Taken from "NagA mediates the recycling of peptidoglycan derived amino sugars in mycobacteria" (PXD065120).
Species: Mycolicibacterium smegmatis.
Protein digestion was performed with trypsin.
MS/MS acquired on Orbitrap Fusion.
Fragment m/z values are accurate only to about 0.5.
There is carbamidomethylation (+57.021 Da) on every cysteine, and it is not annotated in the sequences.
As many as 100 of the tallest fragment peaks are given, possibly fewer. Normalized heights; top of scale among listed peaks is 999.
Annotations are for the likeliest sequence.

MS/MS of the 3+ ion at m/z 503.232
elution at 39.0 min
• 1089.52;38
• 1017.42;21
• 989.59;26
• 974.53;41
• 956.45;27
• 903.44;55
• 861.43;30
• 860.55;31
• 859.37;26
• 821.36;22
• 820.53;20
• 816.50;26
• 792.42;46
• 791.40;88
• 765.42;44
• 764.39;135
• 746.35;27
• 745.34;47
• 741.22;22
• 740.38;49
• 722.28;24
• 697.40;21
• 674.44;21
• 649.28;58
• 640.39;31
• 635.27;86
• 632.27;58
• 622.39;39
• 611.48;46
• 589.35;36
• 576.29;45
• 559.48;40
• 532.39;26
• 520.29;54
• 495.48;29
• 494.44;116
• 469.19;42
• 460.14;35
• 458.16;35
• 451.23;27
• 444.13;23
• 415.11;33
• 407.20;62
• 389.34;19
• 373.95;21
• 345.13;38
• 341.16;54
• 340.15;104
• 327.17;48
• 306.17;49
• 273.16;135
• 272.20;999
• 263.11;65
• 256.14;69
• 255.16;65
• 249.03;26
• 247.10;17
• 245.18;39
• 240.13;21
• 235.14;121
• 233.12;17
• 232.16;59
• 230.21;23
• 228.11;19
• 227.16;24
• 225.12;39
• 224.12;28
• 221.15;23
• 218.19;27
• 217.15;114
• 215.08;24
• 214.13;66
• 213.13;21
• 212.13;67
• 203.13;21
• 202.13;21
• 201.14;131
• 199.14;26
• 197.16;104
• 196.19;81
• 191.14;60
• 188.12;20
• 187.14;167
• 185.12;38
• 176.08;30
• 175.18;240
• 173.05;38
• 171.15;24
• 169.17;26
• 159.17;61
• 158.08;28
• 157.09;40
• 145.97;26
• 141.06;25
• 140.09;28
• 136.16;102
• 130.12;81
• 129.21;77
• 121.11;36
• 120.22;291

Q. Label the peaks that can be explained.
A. 120.22: Imm-F, 136.16: Imm-Y, 175.18: y1+, 235.14: a2+, 263.11: b2+, 272.20: y2+, 740.38: y6+, 741.22: y6+ M+1, 903.44: y7+

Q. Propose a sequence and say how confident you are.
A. FDGTALYEHSDPR
Probability correct: 0.98